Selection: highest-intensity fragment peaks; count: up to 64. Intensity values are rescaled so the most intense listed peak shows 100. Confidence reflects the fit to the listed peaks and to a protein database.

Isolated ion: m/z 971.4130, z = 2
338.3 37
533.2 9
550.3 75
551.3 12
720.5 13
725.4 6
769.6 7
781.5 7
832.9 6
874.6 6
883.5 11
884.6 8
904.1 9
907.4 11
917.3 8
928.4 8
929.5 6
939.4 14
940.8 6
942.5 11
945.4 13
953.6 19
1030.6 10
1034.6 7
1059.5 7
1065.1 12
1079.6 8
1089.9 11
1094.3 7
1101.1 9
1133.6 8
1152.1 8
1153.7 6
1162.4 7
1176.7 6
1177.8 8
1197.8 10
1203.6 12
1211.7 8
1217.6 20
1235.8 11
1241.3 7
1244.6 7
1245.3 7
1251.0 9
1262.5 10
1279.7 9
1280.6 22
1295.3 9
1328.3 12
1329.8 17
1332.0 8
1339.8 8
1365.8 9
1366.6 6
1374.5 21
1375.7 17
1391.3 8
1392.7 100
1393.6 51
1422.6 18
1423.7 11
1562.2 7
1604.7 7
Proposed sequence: YDQLGGMM(+15.99)M(+15.99)YGIPDYR, 0.55 or YDQLGGM(+15.99)MM(+15.99)YGIPDYR, 0.30 or YDQLGGM(+15.99)M(+15.99)MYGIPDYR, 0.10
The fragments leave the site open.
Ions assigned for the leading candidate: y2 (338.3), y4-NH3 (533.2), y4 (550.3), y4 iso1 (551.3), y6 (720.5), y7 (883.5), y8 (1030.6), b9 (1059.5), b11-NH3 (1262.5), b11 (1279.7), y11 (1365.8), y11 iso1 (1366.6), b12 (1392.7), b12 iso1 (1393.6), y12 (1422.6), y12 iso1 (1423.7), b14 (1604.7)

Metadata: Species listed for the study: Bathymodiolus thermophilus and Bathymodiolus azoricus. Conditions of this sample: material: gill tissue. Protein cleavage by trypsin. Fragment tolerance: 0.5 m/z.